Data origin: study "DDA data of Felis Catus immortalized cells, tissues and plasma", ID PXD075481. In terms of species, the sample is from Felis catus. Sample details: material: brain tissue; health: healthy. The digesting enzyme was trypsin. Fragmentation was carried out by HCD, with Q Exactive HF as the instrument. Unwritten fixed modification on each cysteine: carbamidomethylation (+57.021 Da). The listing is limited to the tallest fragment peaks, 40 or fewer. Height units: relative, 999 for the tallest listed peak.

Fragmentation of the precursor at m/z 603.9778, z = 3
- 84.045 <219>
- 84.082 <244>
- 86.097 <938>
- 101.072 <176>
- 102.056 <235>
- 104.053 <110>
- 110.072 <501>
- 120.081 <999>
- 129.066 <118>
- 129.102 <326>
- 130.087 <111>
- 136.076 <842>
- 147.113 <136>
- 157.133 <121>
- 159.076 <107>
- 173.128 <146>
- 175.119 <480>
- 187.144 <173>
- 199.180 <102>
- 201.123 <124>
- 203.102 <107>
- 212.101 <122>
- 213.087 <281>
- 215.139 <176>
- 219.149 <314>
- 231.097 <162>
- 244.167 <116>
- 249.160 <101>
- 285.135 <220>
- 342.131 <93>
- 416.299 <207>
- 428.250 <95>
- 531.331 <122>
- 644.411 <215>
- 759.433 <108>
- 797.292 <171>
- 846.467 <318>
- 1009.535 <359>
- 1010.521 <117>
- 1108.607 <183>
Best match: AGTEETIVYSDIDLKR (very strong)
Chemical formula: C78H128N20O29; Calculated mass: 1808.9156 Da; Precursor error: -2.2 ppm; From protein: Omega-amidase NIT2 (NIT2, A0ABI7X8I0); Protein positions: 233-248; Organism: Felis catus; Observed mass: 1808.912 Da
Annotated peaks: 86.097 is L/I immonium, 136.076 is Y immonium, 175.119 is y1, 1009.535 is y8, 846.467 is y7, 213.087 is int(TE-H2O), 84.082 is K-NH3 immonium, 102.056 is E immonium, 84.045 is E-H2O immonium, 644.411 is y5, 416.299 is y3, 1108.607 is y9, 215.139 is int(TI), 101.072 is a2, 187.144 is int(TI-CO), 231.097 is int(TE), 212.101 is b3-H2O, 531.331 is y4, 129.066 is b2, 759.433 is y6, 203.102 is int(TE-CO), 159.076 is int(GT)